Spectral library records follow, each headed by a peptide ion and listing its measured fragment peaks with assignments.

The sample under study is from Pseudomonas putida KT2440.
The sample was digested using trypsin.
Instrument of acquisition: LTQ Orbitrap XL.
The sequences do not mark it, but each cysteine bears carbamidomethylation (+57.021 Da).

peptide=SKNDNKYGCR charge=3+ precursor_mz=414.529
129.10 100
136.08 14 imm Y
175.12 5 y1
216.14 9 b2
226.12 3
230.08 3 int ND
342.17 3 y5^2
379.84 1
390.68 1 y6-17^2
392.17 37 y3
399.19 15 y6^2
408.85 5 p-17^3
445.21 4 b4
496.70 1
505.21 13 y8-17^2
513.73 24 y8^2
555.24 49 y4
Probability correct: 0.90

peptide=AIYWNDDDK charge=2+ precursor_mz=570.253
84.08 9 imm K-17
86.10 100 imm L/I
101.07 7
110.07 29
129.10 31 y1-18
130.09 13 y1-17
136.08 62 imm Y
147.11 7 y1
157.13 79 a2
159.11 37
185.13 21 b2
185.16 11
187.11 28
210.02 29
256.13 7
433.73 25
467.26 7
472.77 3
546.25 7
606.23 21 y5
633.36 7
792.31 16 y6
852.44 8
866.46 21
951.50 3
955.37 31 y7
Probability correct: 0.99

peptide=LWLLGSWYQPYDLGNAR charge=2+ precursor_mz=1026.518
141.10 3
159.09 7 imm W
272.17 21 a2
300.17 93 b2
413.25 45 b3
417.22 3 y4
530.30 32 y5
676.37 16
905.44 100 y8
1016.49 7 y9-17
1033.50 30 y9
1196.57 58 y10
1382.63 23 y11
1469.68 23 y12
1526.70 70 y13
1639.79 25 y14
1640.77 20
1752.87 7 y15
Probability correct: 0.99

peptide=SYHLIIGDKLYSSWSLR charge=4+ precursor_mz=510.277
159.09 59 imm W
170.06 2
173.13 9 int SL-28
175.12 33 y1
201.12 3 int SL
223.11 5 a2
251.15 5 int HL
272.65 14 y4-17^2
288.20 11 y2
293.67 13
370.15 5 b3-18
375.23 100 y3
388.16 38 b3
414.24 9
501.24 39 b4
561.32 34 y4
614.33 31 b5
648.35 14 y5
656.33 2 y11^2
727.41 8 b6
735.38 6 y6
898.44 15 y7
899.46 11 b8
1011.51 2
Probability correct: 0.90